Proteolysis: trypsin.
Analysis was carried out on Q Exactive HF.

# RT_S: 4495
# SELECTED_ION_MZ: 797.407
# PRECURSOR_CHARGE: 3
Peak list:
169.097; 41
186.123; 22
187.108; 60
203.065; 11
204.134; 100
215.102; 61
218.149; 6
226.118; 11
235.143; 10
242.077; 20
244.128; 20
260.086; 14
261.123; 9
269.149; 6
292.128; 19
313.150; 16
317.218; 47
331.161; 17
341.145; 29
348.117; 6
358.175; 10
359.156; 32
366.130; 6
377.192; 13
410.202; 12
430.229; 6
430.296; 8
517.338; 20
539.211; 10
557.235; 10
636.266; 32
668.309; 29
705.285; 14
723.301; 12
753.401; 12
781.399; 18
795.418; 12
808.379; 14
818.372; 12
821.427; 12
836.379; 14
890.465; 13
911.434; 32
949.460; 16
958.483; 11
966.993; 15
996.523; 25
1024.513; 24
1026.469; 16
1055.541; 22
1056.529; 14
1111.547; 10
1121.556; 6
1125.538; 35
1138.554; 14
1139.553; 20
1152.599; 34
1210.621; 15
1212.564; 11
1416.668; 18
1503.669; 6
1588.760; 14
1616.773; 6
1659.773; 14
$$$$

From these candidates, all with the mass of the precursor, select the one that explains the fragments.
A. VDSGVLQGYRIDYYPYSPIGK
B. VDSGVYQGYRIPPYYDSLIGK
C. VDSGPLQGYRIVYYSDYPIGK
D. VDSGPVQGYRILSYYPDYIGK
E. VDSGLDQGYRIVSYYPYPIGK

It's B: VDSGVYQGYRIPPYYDSLIGK.

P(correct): 99%
Peak assignments: 186.12 [y2-H2O+] | 187.11 [a2+] | 203.07 [internal-DS] | 204.13 [y2+] | 215.10 [b2+] | 226.12 [internal-SGV-H2O] | 242.08 [internal-DSG-H2O] | 244.13 [internal-SGV] | 260.09 [internal-DSG] | 261.12 [internal-PY] | 292.13 [internal-YQ] | 317.22 [y3+] | 331.16 [a4+] | 341.15 [b4-H2O+] | 348.12 [internal-YDS-H2O] | 358.18 [internal-PPY] | 359.16 [b4+] | 366.13 [internal-YDS] | 377.19 [internal-GYR] | 430.30 [y4+] | 517.34 [y5+] | 539.21 [internal-PYYD] | 636.27 [internal-PPYYD] | 723.30 [internal-PPYYDS] | 795.42 [y7+] | 821.43 [y14++] | 958.48 [y8+] | 966.99 [y16++] | 1055.54 [y9+] | 1125.54 [b10+] | 1152.60 [y10+]